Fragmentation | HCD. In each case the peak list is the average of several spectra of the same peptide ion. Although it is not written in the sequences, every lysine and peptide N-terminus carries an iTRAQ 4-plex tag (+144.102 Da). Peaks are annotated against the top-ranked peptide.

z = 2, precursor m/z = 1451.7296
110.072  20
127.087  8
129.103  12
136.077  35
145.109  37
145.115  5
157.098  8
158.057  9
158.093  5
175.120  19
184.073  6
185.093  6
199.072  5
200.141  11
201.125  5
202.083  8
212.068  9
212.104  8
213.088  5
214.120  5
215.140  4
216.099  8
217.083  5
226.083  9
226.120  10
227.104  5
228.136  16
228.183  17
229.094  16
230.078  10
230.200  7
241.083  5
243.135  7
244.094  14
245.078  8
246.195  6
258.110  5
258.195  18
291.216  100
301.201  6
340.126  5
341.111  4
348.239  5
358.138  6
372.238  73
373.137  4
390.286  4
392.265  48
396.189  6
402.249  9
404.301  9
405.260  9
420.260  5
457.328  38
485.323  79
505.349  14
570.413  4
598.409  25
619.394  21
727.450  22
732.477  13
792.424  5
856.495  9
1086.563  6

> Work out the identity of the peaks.
intact tag 145.109 | int. NI-CO 200.141 | int. ND-CO 202.083 | int. IT 215.140 | int. EN-CO 216.099 | int. EN-H2O 226.083 | int. NI 228.136 | int. NN 229.094 | int. ND 230.078 | a1+ 230.200 | int. LE 243.135 | int. EN 244.094 | b1+ 258.195 | y1+ 291.216 | int. NEN-H2O 340.126 | int. NEN 358.138 | b2+ 372.238 | int. EEN 373.137 | y2+ 392.265 | a3+ 457.328 | b3+ 485.323 | y3+ 505.349 | a4+ 570.413 | b4+ 598.409 | y4+ 619.394 | b5+ 727.450 | y5+ 732.477 | b6+ 856.495

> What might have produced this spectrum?
* LNILEENDLENENNNEELNITK	99%

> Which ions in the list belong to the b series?
b1, b2, b3, b4, b5 and b6.

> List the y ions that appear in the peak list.
y1, y2, y3, y4 and y5.

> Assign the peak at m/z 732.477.
The peak at m/z 732.477 belongs to y5+, i.e. the last 5 residues (LNITK), charge 1+.